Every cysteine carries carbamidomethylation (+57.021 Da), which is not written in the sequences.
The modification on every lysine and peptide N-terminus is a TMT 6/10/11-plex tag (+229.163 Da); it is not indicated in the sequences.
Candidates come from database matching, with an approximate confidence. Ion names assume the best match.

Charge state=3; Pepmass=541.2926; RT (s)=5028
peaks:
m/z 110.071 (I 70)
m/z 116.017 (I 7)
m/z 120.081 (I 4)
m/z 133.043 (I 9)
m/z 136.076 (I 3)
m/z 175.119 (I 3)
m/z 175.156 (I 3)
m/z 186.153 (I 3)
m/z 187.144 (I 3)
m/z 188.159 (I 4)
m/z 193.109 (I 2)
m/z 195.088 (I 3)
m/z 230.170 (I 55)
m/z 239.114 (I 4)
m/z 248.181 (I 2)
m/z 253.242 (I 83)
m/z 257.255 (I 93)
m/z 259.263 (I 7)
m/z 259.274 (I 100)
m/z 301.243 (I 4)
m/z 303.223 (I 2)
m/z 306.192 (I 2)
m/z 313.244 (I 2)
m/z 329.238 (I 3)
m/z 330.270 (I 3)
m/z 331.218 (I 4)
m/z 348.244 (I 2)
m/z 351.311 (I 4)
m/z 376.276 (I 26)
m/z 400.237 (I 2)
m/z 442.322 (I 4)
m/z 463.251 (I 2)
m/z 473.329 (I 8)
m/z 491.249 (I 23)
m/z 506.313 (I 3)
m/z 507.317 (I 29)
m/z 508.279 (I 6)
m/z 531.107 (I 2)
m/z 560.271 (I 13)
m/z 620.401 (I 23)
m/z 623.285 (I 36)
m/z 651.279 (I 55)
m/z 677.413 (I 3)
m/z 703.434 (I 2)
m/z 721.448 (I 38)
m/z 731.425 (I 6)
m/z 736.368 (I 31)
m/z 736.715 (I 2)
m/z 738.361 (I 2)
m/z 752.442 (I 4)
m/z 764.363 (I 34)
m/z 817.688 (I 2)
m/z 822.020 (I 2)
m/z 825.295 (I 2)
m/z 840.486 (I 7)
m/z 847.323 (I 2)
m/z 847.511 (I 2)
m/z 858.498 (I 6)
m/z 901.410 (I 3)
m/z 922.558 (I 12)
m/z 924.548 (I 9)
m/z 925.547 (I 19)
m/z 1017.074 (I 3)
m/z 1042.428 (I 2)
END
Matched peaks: imm. H (110.071) | cleaved tag (230.170) | b3 (651.279) | y4 (721.448) | a3 (623.285) | b4 (764.363) | a4 (736.368) | y2 (507.317) | y1 (376.276) | y3 (620.401) | b2 (491.249) | imm. C(cam) (133.043) | b1 (331.218) | a1 (303.223) | a2 (463.251) | y4-18 (703.434)
Possible sequences:
- TCCIHTLMK (99%)
Modified residues: only the fixed ones; Formula: C63[13C]8H122N16[15N]2O18S3; Source protein: Dynein heavy chain, axonemal (MGAL_10B002493, A0A8B6FN07); Observed mass: 1620.856 Da; Stretches of unproven order: none

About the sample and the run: This one is from Mytilus galloprovincialis. Peptides were produced with trypsin as the protease. MS used: LTQ Orbitrap Elite.